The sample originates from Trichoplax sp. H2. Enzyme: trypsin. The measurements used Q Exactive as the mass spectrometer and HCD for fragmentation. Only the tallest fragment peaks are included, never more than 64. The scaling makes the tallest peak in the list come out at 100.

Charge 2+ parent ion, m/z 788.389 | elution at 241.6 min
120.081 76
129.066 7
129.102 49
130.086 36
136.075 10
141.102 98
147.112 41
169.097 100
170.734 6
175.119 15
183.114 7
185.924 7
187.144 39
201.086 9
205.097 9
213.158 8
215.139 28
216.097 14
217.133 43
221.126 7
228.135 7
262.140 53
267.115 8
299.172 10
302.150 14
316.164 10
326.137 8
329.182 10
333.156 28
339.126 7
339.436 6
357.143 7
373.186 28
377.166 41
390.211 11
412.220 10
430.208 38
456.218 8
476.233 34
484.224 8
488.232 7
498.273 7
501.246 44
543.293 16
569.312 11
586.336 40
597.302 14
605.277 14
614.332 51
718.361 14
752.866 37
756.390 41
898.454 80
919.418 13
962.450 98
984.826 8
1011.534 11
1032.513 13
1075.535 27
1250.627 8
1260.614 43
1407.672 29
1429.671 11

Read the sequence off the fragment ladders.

The uncharged mass of the precursor at m/z 788.389 (2+) is 1574.763 Da.

y series read C-terminus first; origin at water plus a proton (19.018):
y1 147.112: +128.094 = K
y2 262.140: +115.028 = D
y3 377.166: +115.026 = D
y4 476.233: +99.067 = V
y5 605.277: +129.044 = E
y6 718.361: +113.084 = L/I
y8 962.450: +244.089 = a gap consistent with D + E, or M(+15.99) + P
y9 1075.535: +113.085 = L/I
y11 1260.614: +185.079 = a gap consistent with A + N, or G + Q
y12 1407.672: +147.058 = F
From: last y ion; to: whole peptide (MH+); difference: 168.10 = a gap consistent with A + P

b ladder (N-terminus first), start = proton (1.007):
b2 169.097: +168.090 = a gap consistent with A + P
b3 316.164: +147.067 = F
b4 373.186: +57.022 = G
b5 501.246: +128.060 = Q
b6 614.332: +113.086 = L/I
b? 1429.671: +815.339 = a stretch of undetermined residues
What remains between the final b ion and the whole peptide (MH+, less water)? 128.09 = K

From these steps alone: [168.090]FGQL[244.089]LEVDDK. L is written for L/I.

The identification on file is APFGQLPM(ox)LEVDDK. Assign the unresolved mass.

AP accounts for the 168.090 gap (calc. 168.090).
PM(ox) accounts for the 244.089 gap (calc. 244.088).
Calculated mass 1574.765 Da; observed 1574.763 Da.

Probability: 99%
Interpreted peaks: 120.081 immonium F, 129.102 y1-H2O, 130.086 y1-NH3, 141.102 a2, 147.112 y1, 169.097 b2, 205.097 internal FG, 262.140 y2, 299.172 internal GQL, 302.150 internal PFG, 316.164 b3, 333.156 internal FGQ, 373.186 b4, 377.166 y3, 430.208 internal PFGQ, 476.233 y4, 484.224 b5-NH3, 501.246 b5, 543.293 internal PFGQL, 586.336 a6, 597.302 b6-NH3, 605.277 y5, 614.332 b6, 718.361 y6, 752.866 y13 2+, 756.390 p-CH4SO 2+, 898.454 y8-CH4SO, 962.450 y8, 1011.534 y9-CH4SO, 1075.535 y9, 1260.614 y11, 1407.672 y12, 1429.671 b13